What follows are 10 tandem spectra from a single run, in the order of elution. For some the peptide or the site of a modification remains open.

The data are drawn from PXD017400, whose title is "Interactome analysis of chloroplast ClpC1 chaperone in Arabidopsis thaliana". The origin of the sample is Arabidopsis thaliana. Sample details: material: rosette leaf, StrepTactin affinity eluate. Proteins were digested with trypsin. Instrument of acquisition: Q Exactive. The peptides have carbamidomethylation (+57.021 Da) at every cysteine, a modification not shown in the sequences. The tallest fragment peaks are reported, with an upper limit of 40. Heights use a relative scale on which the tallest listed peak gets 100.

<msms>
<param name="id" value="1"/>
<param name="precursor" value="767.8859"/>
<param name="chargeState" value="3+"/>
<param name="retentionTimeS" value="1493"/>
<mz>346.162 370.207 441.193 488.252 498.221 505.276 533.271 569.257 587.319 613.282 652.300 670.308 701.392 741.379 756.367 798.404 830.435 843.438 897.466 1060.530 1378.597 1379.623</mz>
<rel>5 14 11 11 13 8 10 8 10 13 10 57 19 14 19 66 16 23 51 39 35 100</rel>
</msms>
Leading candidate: not identified

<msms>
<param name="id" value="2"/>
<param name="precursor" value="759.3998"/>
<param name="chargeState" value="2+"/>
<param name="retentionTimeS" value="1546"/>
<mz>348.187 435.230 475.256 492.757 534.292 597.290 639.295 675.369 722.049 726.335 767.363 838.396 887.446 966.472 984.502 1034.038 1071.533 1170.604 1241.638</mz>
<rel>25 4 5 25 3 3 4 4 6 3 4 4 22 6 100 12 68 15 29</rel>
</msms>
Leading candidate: YLAVSPPDTVEQAK
Posterior probability: 0.99
Modifications: none | Residues whose order the peaks leave open: Y1-L2, P7-D8, T9-V10, E11-K14
Ion assignments: {"348.187": "b3", "475.256": "y4", "492.757": "y9^2", "534.292": "b5", "639.295": "int(PPDTVE)", "675.369": "y6", "887.446": "y8", "984.502": "y9", "1071.533": "y10", "1170.604": "y11", "1241.638": "y12"}

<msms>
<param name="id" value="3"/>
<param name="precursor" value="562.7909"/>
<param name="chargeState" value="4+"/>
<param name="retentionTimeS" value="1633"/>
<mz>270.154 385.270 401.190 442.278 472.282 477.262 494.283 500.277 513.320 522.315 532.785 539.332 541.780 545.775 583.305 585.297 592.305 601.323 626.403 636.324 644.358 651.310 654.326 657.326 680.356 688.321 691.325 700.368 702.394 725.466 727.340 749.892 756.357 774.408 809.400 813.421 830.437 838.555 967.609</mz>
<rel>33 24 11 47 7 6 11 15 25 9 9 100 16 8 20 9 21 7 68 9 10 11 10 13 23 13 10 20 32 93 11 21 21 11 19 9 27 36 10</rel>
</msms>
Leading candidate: no confident match

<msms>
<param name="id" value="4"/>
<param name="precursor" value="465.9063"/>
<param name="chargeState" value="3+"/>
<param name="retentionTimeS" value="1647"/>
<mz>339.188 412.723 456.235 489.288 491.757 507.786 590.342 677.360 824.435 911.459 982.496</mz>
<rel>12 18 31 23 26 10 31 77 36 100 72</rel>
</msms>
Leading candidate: LNWASFSTGEKR
Posterior probability: 0.45
Also possible: INWASFSTGEKR 0.45
The I/L forms fit the peaks equally well.
Ion assignments (first sequence): {"339.188": "y6^2", "412.723": "y7^2", "456.235": "y8^2", "489.288": "y4", "491.757": "y9^2", "590.342": "y5", "677.360": "y6", "824.435": "y7", "911.459": "y8", "982.496": "y9"}

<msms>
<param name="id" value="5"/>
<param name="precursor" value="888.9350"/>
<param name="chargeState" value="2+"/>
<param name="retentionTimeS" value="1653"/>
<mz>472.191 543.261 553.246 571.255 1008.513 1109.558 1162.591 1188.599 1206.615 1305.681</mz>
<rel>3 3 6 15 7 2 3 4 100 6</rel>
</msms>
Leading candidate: no reliable match

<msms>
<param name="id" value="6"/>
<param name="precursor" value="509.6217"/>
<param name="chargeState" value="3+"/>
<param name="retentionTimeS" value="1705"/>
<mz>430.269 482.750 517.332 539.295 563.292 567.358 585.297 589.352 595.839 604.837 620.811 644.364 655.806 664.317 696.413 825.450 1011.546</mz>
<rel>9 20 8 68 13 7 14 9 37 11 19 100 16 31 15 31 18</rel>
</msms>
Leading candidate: (pyro)-QKPIINFADSVRR
Posterior probability: 0.90
Modifications: cyclisation to pyroglutamate on the N-terminus | Residues whose order the peaks leave open: Q1-K2, N6-R13
Ion assignments: {"482.750": "y8^2", "539.295": "y9^2", "595.839": "y10^2", "644.364": "y11^2"}

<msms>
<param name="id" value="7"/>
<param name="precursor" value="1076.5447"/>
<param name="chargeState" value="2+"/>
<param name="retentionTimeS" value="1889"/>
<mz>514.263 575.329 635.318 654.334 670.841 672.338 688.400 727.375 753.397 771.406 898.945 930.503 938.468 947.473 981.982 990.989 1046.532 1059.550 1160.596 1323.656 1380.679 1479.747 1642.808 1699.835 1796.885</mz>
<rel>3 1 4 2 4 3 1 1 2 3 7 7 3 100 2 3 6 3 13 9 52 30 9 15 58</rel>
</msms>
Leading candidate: no reliable match

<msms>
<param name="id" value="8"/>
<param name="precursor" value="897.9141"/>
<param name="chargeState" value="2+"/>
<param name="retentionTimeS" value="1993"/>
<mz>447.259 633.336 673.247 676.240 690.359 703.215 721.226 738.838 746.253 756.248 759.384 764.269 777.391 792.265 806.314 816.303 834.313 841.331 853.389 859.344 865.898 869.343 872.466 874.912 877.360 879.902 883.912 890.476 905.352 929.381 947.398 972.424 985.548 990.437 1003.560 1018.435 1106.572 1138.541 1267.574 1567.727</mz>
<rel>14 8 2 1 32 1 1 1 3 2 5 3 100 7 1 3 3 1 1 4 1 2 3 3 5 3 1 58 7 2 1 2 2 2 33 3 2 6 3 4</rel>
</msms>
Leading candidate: not identified

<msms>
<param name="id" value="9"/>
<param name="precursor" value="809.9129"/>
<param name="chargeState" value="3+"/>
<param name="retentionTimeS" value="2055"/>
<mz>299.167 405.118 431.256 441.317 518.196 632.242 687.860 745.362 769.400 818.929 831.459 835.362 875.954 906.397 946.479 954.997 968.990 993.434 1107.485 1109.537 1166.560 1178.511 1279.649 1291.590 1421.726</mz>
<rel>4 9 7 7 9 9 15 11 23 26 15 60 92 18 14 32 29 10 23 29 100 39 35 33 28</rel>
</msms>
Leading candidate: no reliable match
A peptide near this m/z would explain some peaks: VVAALGYDNGIFAPGR (2+, m/z 810.43): y9 946.479, y10 1109.537, y11 1166.560, y12 1279.649, y14 1421.726

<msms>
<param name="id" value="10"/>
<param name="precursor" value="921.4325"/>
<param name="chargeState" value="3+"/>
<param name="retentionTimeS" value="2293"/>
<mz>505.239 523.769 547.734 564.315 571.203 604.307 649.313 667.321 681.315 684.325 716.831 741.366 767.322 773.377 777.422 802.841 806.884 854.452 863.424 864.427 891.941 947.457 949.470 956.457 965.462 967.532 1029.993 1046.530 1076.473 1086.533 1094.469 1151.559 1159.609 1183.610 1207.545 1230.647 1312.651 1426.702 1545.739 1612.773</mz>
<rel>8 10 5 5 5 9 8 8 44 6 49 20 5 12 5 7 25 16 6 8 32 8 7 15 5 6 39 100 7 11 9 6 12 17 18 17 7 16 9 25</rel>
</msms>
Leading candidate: no reliable match